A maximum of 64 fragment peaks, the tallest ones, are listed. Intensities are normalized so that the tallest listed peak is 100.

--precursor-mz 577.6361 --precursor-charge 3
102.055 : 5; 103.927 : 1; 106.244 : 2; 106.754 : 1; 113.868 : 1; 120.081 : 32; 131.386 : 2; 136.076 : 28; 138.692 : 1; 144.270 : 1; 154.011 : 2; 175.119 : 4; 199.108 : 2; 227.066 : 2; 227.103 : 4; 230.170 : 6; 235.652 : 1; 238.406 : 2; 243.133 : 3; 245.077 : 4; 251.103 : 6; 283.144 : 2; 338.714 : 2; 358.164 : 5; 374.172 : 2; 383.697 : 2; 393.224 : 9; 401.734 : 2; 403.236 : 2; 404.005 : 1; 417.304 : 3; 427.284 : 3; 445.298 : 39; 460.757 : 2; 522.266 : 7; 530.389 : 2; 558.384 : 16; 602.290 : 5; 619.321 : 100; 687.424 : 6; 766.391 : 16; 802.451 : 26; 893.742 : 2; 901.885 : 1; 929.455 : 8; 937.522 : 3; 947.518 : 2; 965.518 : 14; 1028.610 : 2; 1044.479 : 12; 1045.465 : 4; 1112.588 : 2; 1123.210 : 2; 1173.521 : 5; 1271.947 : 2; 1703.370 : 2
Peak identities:
m/z 175.12: y1 +R
m/z 393.22: y3 +FA
m/z 522.27: y4 +E
m/z 619.32: y5 +P
m/z 766.39: y6 +F
m/z 383.70: y6 2+
m/z 929.46: y7 +Y
m/z 1044.48: y8 +D
m/z 1173.52: y9 +E
m/z 445.30: b2 +SK[TMT6plex]
m/z 558.38: b3 +I
m/z 687.42: b4 +E
m/z 802.45: b5 +D
m/z 401.73: b5 2+
m/z 965.52: b6 +Y
m/z 1112.59: b7 +F
m/z 602.29: y5-NH3
m/z 427.28: b2-H2O
m/z 417.30: a2
m/z 530.39: a3
m/z 937.52: a6
m/z 199.11: internal PE-CO
m/z 227.07: internal ED-H2O
m/z 227.10: internal PE
m/z 243.13: internal IE
m/z 245.08: internal ED
m/z 358.16: internal IED
m/z 374.17: internal FPE
m/z 102.06: E immonium
m/z 120.08: F immonium
m/z 136.08: Y immonium
m/z 230.17: intact tag
Putative peptide: SK[TMT6plex]IEDYFPEFAR [almost certain, 99%]
Formula: C78[13C]4H120N17[15N]O23
Mass error: -0.8 ppm
Explained intensity: 89%
Backbone bonds with an ion: 9 of 11
Source protein: Guanine nucleotide-binding protein G(s) subunit alpha isoforms XLas (Gnas, Q6R0H7)
Location: 1045-1056
Protein's organism: Mus musculus

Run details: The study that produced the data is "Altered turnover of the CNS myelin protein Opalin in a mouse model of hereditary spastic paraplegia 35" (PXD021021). Species: Mus musculus. Recorded for this sample: material: brain myelin; mixed conditions: wild type and FA2H knockout at 6, 13 and 17 months. Digestion: trypsin. Instrument for these spectra: LTQ Orbitrap Velos. Peaks come from MaxQuant's processed lists, in which most multiply charged fragments are given as 1+.